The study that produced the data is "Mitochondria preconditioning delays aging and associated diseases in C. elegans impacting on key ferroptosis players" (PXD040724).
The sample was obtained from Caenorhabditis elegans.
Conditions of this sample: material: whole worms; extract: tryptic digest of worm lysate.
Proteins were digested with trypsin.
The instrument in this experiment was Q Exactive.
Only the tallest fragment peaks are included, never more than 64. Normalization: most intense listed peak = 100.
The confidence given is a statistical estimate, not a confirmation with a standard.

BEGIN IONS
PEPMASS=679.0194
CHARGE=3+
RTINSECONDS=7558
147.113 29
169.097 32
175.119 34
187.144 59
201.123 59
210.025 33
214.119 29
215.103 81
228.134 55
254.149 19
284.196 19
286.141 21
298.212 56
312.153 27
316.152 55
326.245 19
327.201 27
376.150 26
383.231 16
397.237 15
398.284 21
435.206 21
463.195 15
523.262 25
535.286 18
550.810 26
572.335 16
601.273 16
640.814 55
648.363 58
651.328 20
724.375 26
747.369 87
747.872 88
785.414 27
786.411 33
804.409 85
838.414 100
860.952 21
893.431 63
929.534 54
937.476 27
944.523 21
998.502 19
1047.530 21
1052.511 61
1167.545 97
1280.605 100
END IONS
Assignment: VDTLLNVLDDVNSGNYKR
Match probability: 0.99
Molecular formula: C87H143N25O31
Calculated monoisotopic mass: 2034.0382 Da
Mass error: -0.9 ppm
Matched intensity: 43%
Cleavages seen: 10 of 17
Protein: Peroxisomal Membrane Protein related (pmp-2, Q18598)
Taxon: Caenorhabditis elegans
Order not shown by the fragments: V1-D2, N6-V7, S13-K17
Annotated peaks:
175.119  y1
215.103  b2
316.152  b3
327.201  internal LNV
640.814  y11^2
724.375  y6
747.369  y13^2
747.872  y13^2 13C
838.414  y7
937.476  y8
1052.511  y9
1167.545  y10
1280.605  y11